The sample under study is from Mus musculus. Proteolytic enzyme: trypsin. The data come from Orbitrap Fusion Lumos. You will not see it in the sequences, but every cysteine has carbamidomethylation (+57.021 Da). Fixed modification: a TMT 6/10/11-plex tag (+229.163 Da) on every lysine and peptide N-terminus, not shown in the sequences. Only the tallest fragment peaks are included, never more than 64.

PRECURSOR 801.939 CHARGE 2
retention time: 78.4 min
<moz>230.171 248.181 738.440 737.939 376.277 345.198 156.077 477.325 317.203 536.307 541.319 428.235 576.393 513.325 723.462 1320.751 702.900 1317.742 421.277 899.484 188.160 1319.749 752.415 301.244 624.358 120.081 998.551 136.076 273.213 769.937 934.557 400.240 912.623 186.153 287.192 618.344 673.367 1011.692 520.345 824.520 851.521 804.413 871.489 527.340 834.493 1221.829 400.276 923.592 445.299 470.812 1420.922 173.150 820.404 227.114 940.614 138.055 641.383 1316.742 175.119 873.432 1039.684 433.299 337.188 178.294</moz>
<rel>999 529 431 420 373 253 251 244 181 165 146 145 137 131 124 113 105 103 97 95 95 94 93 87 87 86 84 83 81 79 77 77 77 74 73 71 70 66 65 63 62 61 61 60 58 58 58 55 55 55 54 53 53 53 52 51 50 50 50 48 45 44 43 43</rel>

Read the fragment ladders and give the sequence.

The 2+ precursor ion, m/z 801.939, has neutral mass 1601.863 Da.

y series read C-terminus first; origin at water plus a proton (19.018):
y1 376.277: +357.259 = K(+229.16)
y2 477.325: +101.048 = T
y3 576.393: +99.068 = V
y4 723.462: +147.069 = F
y5 851.521: +128.059 = Q
y6 998.551: +147.030 = M(+15.99)
MH+ - last y ion: 604.32 = an unassigned stretch

Reading, N- to C-terminus: <gap 604.32>M[+15.9949]QFVTK (unresolved stretches are given as masses).

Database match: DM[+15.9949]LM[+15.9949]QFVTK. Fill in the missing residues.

604.32: [+229.1629]-DM[+15.9949]L, 604.309 by calculation
Total: 1601.856 Da calculated, 1601.863 Da from the precursor.

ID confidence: 0.99
Identified fragments:
m/z 120.081: Imm-F
m/z 230.171: whole tag
m/z 317.203: a(1)+
m/z 345.198: b(1)+
m/z 376.277: y(1)+
m/z 428.235: b(2)-CH4SO+
m/z 477.325: y(2)+
m/z 541.319: b(3)-CH4SO+
m/z 576.393: y(3)+
m/z 723.462: y(4)+
m/z 769.937: precursor-CH4SO++
m/z 834.493: y(5)-NH3+
m/z 851.521: y(5)+
m/z 934.557: y(6)-CH4SO+
m/z 998.551: y(6)+